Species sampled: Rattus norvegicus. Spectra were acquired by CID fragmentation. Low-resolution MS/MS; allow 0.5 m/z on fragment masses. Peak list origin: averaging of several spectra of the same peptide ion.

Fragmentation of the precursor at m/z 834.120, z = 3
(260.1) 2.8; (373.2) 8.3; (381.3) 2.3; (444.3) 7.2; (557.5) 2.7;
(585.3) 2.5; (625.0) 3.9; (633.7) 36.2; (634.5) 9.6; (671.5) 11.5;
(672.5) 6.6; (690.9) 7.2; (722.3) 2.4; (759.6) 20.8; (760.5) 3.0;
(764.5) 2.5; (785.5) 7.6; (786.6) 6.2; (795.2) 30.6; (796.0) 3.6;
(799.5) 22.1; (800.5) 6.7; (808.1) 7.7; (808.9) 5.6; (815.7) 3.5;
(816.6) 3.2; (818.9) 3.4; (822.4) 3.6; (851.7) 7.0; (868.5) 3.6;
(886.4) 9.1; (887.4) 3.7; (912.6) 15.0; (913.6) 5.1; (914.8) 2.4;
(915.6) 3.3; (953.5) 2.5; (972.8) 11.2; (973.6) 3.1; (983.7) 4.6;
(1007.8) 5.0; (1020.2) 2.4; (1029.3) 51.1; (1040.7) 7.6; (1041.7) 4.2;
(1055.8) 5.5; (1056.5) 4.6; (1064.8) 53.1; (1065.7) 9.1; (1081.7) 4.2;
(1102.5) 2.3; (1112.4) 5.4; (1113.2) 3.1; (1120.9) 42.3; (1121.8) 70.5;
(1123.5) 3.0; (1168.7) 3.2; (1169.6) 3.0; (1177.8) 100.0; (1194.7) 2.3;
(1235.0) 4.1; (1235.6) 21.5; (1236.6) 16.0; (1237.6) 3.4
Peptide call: IPEFGQLTSFDPQGALQNIAIIK
Match probability: 0.99
Other contenders: none found
Modifications: none | Molecular formula: C115H182N28O34 | Backbone bonds with an ion: 17 of 22
Peak assignments:
(260.1) 2.8 n/a; (373.2) 8.3 y3; (381.3) 2.3 n/a; (444.3) 7.2 y4; (557.5) 2.7 y5;
(585.3) 2.5 n/a; (625.0) 3.9 n/a; (633.7) 36.2 y12²⁺; (634.5) 9.6 n/a; (671.5) 11.5 y6;
(672.5) 6.6 y6 M+1; (690.9) 7.2 y13²⁺; (722.3) 2.4 n/a; (759.6) 20.8 b14²⁺; (760.5) 3.0 n/a;
(764.5) 2.5 y14²⁺; (785.5) 7.6 b7; (786.6) 6.2 n/a; (795.2) 30.6 b15²⁺; (796.0) 3.6 n/a;
(799.5) 22.1 y7; (800.5) 6.7 y7 M+1; (808.1) 7.7 y15²⁺; (808.9) 5.6 n/a; (815.7) 3.5 n/a;
(816.6) 3.2 n/a; (818.9) 3.4 n/a; (822.4) 3.6 n/a; (851.7) 7.0 n/a; (868.5) 3.6 b8-H2O;
(886.4) 9.1 b8; (887.4) 3.7 b8 M+1; (912.6) 15.0 y8; (913.6) 5.1 y8 M+1; (914.8) 2.4 n/a;
(915.6) 3.3 n/a; (953.5) 2.5 n/a; (972.8) 11.2 b18²⁺; (973.6) 3.1 n/a; (983.7) 4.6 y9;
(1007.8) 5.0 y19²⁺; (1020.2) 2.4 n/a; (1029.3) 51.1 b19²⁺; (1040.7) 7.6 y10; (1041.7) 4.2 y10 M+1;
(1055.8) 5.5 n/a; (1056.5) 4.6 n/a; (1064.8) 53.1 b20²⁺; (1065.7) 9.1 n/a; (1081.7) 4.2 n/a;
(1102.5) 2.3 n/a; (1112.4) 5.4 n/a; (1113.2) 3.1 n/a; (1120.9) 42.3 b21²⁺; (1121.8) 70.5 n/a;
(1123.5) 3.0 n/a; (1168.7) 3.2 y11; (1169.6) 3.0 y11 M+1; (1177.8) 100.0 b22²⁺; (1194.7) 2.3 n/a;
(1235.0) 4.1 n/a; (1235.6) 21.5 b11; (1236.6) 16.0 b11 M+1; (1237.6) 3.4 n/a